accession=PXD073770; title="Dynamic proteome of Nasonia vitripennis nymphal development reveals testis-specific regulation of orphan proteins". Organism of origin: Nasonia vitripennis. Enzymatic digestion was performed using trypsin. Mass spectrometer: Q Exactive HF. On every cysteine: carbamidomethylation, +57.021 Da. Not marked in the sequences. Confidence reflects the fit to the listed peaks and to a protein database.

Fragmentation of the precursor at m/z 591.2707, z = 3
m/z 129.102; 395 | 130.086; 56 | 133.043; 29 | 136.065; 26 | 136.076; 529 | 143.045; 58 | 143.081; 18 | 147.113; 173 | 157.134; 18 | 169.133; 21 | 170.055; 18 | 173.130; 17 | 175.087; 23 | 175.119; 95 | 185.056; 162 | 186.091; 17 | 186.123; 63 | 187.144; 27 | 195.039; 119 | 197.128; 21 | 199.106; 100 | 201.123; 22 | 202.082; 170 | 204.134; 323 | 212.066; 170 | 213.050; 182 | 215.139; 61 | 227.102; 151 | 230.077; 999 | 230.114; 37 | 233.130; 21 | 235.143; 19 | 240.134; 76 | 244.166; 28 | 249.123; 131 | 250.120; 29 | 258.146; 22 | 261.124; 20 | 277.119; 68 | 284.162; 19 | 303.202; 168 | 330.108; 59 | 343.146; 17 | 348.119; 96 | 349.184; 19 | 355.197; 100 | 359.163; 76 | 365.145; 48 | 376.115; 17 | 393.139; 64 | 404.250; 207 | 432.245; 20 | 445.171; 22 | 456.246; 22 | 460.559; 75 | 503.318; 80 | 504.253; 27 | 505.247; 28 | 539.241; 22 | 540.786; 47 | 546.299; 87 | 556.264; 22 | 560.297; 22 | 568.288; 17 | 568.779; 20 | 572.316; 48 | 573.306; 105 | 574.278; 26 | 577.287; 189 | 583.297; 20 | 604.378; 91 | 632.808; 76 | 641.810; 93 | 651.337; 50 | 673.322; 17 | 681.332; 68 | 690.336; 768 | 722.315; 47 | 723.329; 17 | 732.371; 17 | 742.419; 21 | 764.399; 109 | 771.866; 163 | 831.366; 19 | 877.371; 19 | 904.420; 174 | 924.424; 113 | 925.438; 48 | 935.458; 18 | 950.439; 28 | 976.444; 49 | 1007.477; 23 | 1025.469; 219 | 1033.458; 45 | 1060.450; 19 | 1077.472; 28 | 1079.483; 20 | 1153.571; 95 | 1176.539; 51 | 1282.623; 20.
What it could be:
1. DNYPEKTCCTVTVGK | 0.99
Modifications: only the fixed ones
Formula: C73H118N20O27S2
Share of listed intensity explained: 71%
Backbone bonds with an ion: 12 of 14
Fragment assignments:
129.102 y1-H2O
130.086 y1-NH3
133.043 Imm-C(cam)
136.076 Imm-Y
147.113 y1
173.130 internal TV-CO
186.123 y2-H2O
199.106 internal PE-CO
201.123 internal TV
202.082 a2
204.134 y2
212.066 b2-H2O
213.050 b2-NH3
227.102 internal PE
230.077 b2
233.130 internal YP-CO
240.134 internal EK-H2O
258.146 internal EK
261.124 internal YP
303.202 y3
355.197 internal PEK
365.145 a3
376.115 b3-NH3
393.139 b3
404.250 y4
456.246 internal PEKT
460.559 y12³⁺
503.318 y5
568.288 y10-H2O²⁺
568.779 y10-NH3²⁺
577.287 y10²⁺
632.808 y11-H2O²⁺
641.810 y11²⁺
681.332 y12-H2O²⁺
690.336 y12²⁺
764.399 y7
771.866 y13²⁺
924.424 y8
1025.469 y9
1153.571 y10
1282.623 y11